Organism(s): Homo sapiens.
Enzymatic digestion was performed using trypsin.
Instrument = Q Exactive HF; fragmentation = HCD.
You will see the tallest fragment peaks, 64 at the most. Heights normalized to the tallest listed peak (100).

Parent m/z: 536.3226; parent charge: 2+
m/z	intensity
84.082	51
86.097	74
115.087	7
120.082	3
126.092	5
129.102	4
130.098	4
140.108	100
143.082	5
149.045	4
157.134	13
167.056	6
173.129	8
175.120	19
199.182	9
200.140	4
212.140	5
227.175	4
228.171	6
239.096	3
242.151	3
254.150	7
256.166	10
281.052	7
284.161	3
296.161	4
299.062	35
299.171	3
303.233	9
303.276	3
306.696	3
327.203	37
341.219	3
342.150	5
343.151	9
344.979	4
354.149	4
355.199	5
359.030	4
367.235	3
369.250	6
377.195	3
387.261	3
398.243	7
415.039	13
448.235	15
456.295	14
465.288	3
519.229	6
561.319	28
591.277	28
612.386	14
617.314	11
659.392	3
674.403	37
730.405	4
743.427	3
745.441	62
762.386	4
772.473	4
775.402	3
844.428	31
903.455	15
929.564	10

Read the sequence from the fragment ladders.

The precursor appears at m/z 536.3226 with charge 2+; its neutral mass is 1070.631 Da.

y ladder (C-terminus first), start = water + proton (19.018):
y1 175.120: +156.102 = R
y3 377.195: +202.075 = perhaps A + M, or C + V, or D + S (order unknown)
y4 448.235: +71.040 = A
y5 561.319: +113.084 = L/I
y6 674.403: +113.084 = L/I
y7 745.441: +71.038 = A
y 929.564: +184.123 = perhaps A + L/I (order unknown)
Whole peptide (MH+) minus the last y ion: 142.07 = maybe A + A

b series, read from the N-terminus, beginning at a proton (1.007):
b2 143.082: +142.075 = maybe A + A
b 327.203: +184.121 = perhaps A + L/I (order unknown)
b 398.243: +71.040 = A

Partial sequence: <142.075><184.121>ALLA<202.075>R. L = Leu or Ile.

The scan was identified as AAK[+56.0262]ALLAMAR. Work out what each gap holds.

The gap of 142.075 is AA, calculated 142.074.
The gap of 184.121 is K[+56.0262], calculated 184.121.
The gap of 202.075 is MA, calculated 202.078.
Total: 1070.627 Da calculated, 1070.631 Da from the precursor.

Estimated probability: 90%
Ion assignments: 175.120 y1, 377.195 y3, 448.235 y4, 561.319 y5, 674.403 y6, 745.441 y7, 929.564 y8, 465.288 y8++, 143.082 b2, 327.203 b3, 398.243 b4, 256.166 b5++, 115.087 a2, 369.250 K[+56.0262]AL internal, 86.097 immonium L/I